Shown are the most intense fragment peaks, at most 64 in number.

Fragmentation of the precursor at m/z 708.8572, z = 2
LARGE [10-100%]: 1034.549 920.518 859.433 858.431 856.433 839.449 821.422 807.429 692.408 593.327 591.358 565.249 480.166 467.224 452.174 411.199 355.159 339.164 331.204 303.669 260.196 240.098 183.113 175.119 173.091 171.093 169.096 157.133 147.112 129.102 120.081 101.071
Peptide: [Gln->pyro-Glu]-QVQQEEVFDAIK
Confidence: 0.99
Alternatives: none
PTMs: cyclisation to pyroglutamate on the N-terminus; Theoretical neutral mass: 1415.6933 Da; Precursor error: +4.6 ppm; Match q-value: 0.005; Neutral mass: 1415.700 Da; Order not fixed by the main ion series: Q1-Q3, E5-V7, F8-A10
Fragment matches: {"101.071": "Q immonium", "120.081": "F immonium", "129.102": "y1-H2O", "147.112": "y1", "183.113": "a2", "260.196": "y2", "339.164": "b3", "467.224": "b4", "593.327": "y5"}

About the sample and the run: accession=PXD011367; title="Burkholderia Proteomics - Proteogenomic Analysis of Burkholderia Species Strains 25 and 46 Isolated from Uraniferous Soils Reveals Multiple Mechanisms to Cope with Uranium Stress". The material is from Burkholderia sp. H5.7(2011). Recorded for this sample: strain: SRS-46; genome: SAMN08567954; material: cells; treatment: untreated (no uranium); dose: 0 µM uranium; time: 1 day; medium: 4 M medium with 0.04% yeast extract. Proteolysis: trypsin. Spectra were acquired on Q Exactive.